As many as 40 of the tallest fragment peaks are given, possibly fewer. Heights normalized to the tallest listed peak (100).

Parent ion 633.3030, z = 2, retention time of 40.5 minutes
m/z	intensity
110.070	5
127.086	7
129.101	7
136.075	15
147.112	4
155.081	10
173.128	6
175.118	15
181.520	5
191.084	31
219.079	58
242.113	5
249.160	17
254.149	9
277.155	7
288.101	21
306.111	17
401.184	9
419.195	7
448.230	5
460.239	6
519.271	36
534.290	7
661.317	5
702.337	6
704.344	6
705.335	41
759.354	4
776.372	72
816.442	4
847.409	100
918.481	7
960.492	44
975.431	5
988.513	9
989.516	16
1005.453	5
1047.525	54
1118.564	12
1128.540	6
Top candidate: M[Oxidation]ASLAAADAC[Carbamidomethyl]IR
Confidence in the match: firm, 99%
Chemical formula: C50H88N16O18S2 | Mass error: +0.8 ppm | Bond coverage: 9 of 11 | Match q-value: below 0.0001 | Organism: Toxoplasma gondii | Precursor neutral mass: 1264.591 Da | Order not shown by the fragments: A7-D8, C10-I11
Annotation: b2-CH4SO = 155.081, y1 = 175.118, a2 = 191.084, b2 = 219.079, b3-CH4SO = 242.113, b3-H2O = 288.101, b3 = 306.111, b4-H2O = 401.184, b4 = 419.195, y3 = 448.230, y4 = 519.271, y6 = 705.335, y7 = 776.372, y8 = 847.409, y9 = 960.492, y10 = 1047.525, y11 = 1118.564

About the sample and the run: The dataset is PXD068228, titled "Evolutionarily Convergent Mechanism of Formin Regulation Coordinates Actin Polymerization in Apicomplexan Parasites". The sample derives from Toxoplasma gondii ME49. Experimental condition: strain: ME49; extract: in-gel tryptic digest. Proteolysis was carried out with trypsin. Tandem mass spectra were obtained on Orbitrap Eclipse.